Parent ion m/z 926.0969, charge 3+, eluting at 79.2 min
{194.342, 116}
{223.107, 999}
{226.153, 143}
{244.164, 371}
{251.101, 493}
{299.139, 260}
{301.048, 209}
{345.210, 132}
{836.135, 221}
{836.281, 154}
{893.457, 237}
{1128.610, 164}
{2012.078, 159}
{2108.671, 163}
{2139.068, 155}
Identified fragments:
244.16  y2+
345.21  y3+
1128.61  y11+
893.46  y16++
251.10  b2+
226.15  y2-H2O+
223.11  a2+
Leading candidate: SYYYGEEVGYWNHGDTALIVNTPK
P(correct): 0.60
Other possibilities: anything else (0.40)
Observed mass: 2775.269 Da

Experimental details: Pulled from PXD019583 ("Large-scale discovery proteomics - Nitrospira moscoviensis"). The sample is from Nitrospira moscoviensis. Sample conditions: run type: fraction series; strain: M-1; genome: NZ_CP011801.1; material: cells; medium: NOB mineral salts medium with nitrite; setting: membrane bioreactor, steady state; extract: soluble protein fraction, high pH reversed-phase fractionated; fraction: high pH fraction 5. Enzymatic digestion was performed using trypsin. These spectra were measured on Q Exactive.